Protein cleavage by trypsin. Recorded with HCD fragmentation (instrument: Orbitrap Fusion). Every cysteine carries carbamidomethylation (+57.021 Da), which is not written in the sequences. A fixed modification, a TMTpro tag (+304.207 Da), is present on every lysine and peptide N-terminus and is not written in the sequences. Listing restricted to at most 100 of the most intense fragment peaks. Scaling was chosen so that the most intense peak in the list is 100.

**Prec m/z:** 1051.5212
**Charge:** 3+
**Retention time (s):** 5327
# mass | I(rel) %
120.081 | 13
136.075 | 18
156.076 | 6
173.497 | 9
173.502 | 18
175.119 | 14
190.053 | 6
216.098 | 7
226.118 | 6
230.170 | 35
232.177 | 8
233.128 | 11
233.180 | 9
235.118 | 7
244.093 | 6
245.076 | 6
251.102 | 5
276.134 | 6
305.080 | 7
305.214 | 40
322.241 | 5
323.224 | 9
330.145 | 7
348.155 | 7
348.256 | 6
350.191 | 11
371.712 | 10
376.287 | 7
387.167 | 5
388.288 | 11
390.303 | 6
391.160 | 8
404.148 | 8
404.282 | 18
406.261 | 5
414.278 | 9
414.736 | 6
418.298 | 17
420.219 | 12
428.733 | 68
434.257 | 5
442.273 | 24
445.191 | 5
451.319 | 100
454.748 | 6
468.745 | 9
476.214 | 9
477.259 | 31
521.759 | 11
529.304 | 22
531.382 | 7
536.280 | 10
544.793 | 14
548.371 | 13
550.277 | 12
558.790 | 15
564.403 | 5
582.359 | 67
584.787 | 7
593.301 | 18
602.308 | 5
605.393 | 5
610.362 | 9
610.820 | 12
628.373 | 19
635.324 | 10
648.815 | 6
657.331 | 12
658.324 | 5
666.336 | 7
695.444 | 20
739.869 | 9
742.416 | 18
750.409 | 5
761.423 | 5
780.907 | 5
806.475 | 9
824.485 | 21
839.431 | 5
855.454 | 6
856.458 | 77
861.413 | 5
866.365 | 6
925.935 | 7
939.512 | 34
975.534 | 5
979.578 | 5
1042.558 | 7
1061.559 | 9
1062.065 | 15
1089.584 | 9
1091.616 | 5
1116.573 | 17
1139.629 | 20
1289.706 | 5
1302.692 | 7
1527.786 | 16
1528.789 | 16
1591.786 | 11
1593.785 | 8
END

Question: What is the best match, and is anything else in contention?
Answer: HSVNNPYSQFQDEYSLDEIMK, 99%

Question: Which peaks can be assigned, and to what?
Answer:
- 120.081: F immonium
- 136.075: Y immonium
- 216.098: internal-SQ
- 244.093: internal-QD
- 245.076: internal-DE
- 251.102: internal-YS
- 276.134: internal-QF
- 305.214: intact tag
- 330.145: internal-PYS-H2O
- 348.155: internal-PYS
- 371.712: b4(2+)
- 391.160: internal-FQD
- 414.278: a1
- 420.219: b5-NH3(2+)
- 428.733: b5(2+)
- 442.273: b1
- 445.191: internal-SLDE
- 451.319: y1
- 468.745: b6-NH3(2+)
- 476.214: internal-PYSQ
- 477.259: b6(2+)
- 529.304: b2
- 550.277: b7-NH3(2+)
- 558.790: b7(2+)
- 582.359: y2
- 593.301: b8-H2O(2+)
- 602.308: b8(2+)
- 610.362: b3-H2O
- 628.373: b3
- 657.331: b9-H2O(2+)
- 666.336: b9(2+)
- 695.444: y3
- 739.869: b10(2+)
- 742.416: b4
- 806.475: y4-H2O
- 824.485: y4
- 839.431: b5-NH3
- 856.458: b5
- 861.413: b12(2+)
- 925.935: b13(2+)
- 939.512: y5
- 1116.573: b7
- 1139.629: y7
- 1302.692: y8

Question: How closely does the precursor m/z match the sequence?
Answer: Compared with the calculated m/z (1051.5212), the error amounts to 0.0 ppm.

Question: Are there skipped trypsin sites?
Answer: The peptide contains none.